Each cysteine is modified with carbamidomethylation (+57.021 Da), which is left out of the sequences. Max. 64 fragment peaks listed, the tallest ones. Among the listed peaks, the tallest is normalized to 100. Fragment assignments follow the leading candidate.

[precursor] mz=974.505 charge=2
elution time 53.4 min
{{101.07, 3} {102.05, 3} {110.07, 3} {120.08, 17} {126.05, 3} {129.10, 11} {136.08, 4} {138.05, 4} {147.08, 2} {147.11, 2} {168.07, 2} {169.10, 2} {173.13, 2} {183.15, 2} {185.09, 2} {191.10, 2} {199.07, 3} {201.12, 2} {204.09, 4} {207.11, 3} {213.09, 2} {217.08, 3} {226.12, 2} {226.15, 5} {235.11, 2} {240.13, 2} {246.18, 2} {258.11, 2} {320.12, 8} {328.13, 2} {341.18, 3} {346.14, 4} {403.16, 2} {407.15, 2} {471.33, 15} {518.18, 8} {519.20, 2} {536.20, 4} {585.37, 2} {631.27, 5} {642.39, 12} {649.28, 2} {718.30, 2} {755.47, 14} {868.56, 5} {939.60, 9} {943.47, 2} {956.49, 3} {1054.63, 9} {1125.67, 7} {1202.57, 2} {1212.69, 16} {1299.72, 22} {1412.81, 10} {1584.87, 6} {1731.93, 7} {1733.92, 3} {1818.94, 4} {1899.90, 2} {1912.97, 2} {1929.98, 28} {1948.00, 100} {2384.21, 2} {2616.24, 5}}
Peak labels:
a1 102.05
imm F 120.08
y1-H2O 129.10
y1 147.11
int LS-CO 173.13
b2-H2O 199.07
int LS 201.12
int SF-CO 207.11
b2 217.08
int PK 226.15
int SF 235.11
y2 246.18
int ADA 258.11
int FGD 320.12
b3-H2O 346.14
b4-H2O 403.16
int SFGD 407.15
y4 471.33
b5-H2O 518.18
b5 536.20
y5 585.37
b6-H2O 631.27
y6 642.39
b6 649.28
b7-H2O 718.30
y7 755.47
y8 868.56
y9 939.60
y10 1054.63
y11 1125.67
y12 1212.69
y13 1299.72
y14 1412.81
y16 1584.87
y17 1731.93
precursor 1948.00
Best hit: ESFGDLSSADAILGNPKVK
Match confidence: secure, 99%
Monoisotopic mass: 1946.9949 Da; Intensity explained: 78%; Protein match: Hemoglobin fetal subunit beta (P02081); Location: 42-60; Organism: Bos taurus; Observed mass: 1946.995 Da; Order taken from the database: E1-S2, G4-D5, P16-K17

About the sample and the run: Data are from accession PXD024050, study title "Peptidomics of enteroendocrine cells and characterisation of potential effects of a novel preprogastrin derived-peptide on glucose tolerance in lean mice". Sample species: Mus musculus. The peptides were not produced by a protease digestion step. Instrument: Q Exactive.